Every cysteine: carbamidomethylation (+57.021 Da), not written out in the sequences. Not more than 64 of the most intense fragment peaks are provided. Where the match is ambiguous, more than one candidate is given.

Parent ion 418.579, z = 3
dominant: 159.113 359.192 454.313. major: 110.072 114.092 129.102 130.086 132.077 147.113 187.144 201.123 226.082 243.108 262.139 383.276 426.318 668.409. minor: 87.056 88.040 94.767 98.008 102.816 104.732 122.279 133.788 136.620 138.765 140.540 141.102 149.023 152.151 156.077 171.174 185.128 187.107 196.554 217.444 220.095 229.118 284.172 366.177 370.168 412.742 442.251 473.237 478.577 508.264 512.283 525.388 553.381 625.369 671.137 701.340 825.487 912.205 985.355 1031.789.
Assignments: 147.113 = y(1)+ +K, 262.139 = y(2)+ +D, 359.192 = y(3)+ +P, 473.237 = y(4)+ +N, 701.340 = y(6)+ +DI, 383.276 = b(3)+ +RII, 454.313 = b(4)+ +A, 553.381 = b(5)+ +V, 668.409 = b(6)+ +D, 129.102 = y(1)-H2O+, 130.086 = y(1)-NH3+, 426.318 = a(4)+, 525.388 = a(5)+, 87.056 = Imm-N, 88.040 = Imm-D
Candidates:
#1 RIIAVDINPDK: near certain
Modifications: none
Elemental formula: C55H96N16O17
Monoisotopic mass: 1252.7139 Da
Intensity explained: 42%
Cleavages seen: 8 of 10
Neutral mass: 1252.715 Da
Order not shown by the fragments: R1-I3

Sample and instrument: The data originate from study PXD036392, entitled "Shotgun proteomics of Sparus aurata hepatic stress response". organism=Sparus aurata. The sample: material: liver; trial: overcrowding; time: 54 days. Peptides were generated by digestion with trypsin. The measurements were made on Q Exactive.